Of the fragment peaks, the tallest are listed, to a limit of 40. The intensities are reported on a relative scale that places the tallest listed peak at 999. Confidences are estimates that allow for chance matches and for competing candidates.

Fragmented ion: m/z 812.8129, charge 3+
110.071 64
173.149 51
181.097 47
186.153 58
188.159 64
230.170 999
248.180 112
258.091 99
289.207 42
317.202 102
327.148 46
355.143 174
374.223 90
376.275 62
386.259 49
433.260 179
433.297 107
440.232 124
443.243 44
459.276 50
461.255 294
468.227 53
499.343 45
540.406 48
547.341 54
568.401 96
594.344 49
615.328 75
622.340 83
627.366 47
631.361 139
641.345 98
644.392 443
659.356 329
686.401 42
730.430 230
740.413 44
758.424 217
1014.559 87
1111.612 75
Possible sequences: {"(tmt)-SGSPTVPIK(tmt)PPC(cam)IPNGK(tmt)": "99%"}
Chemical formula: C101[13C]12H189N24[15N]3O29S
Precursor error: -0.4 ppm
Share of listed intensity explained: 80%
Bonds covered: 11 of 16
Protein: Calcium/calmodulin-dependent protein kinase type II subunit delta (CAMK2D, Q13557)
Residues: 470-486
Stretches of unproven order: P4-T5, P7-K9, P11-I13
Fragment matches: {"230.17": "whole tag", "258.09": "PC(cam) internal", "289.21": "a(1)", "317.20": "b(1)", "355.14": "PPC(cam) internal", "374.22": "b(2)", "376.28": "y(1)", "433.26": "a(3)", "433.30": "y(2)", "443.24": "b(3)-H2O", "461.26": "b(3)", "468.23": "PPC(cam)I internal", "547.34": "y(3)", "568.40": "PIK(tmt) internal", "627.37": "y(4)-NH3", "631.36": "a(5)", "641.35": "b(5)-H2O", "644.39": "y(4)", "659.36": "b(5)", "730.43": "a(6)", "740.41": "b(6)-H2O", "758.42": "b(6)", "1014.56": "y(7)", "1111.61": "y(8)"}

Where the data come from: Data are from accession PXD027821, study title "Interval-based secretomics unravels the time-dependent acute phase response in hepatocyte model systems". The sample under study is from Homo sapiens. Experimental condition: material: secretome (cell culture supernatant). Protein cleavage by trypsin. The spectra were recorded on Q Exactive.